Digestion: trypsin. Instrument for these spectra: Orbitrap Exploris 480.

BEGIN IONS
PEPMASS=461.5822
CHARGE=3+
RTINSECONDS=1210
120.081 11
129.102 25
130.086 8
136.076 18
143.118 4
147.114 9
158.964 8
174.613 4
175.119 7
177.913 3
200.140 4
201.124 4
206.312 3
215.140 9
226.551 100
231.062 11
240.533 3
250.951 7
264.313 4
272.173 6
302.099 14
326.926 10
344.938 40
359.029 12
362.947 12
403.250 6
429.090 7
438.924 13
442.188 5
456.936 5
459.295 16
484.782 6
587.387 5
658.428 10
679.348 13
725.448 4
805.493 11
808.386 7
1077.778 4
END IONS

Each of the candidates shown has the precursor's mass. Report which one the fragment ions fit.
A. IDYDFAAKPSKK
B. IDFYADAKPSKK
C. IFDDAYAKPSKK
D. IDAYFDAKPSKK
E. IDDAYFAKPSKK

E
Matched b and y ions stand at 4 for A, 4 for B, 4 for C, 4 for D and 7 for E.

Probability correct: 99%
Interpreted peaks:
  147.114 y1+
  459.295 y4+
  587.387 y5+
  658.428 y6+
  805.493 y7+
  403.250 y7++
  484.782 y8++
  129.102 y1-H2O+
  130.086 y1-NH3+
  201.124 a2+
  302.099 int. DDA
  120.081 imm. F
  136.076 imm. Y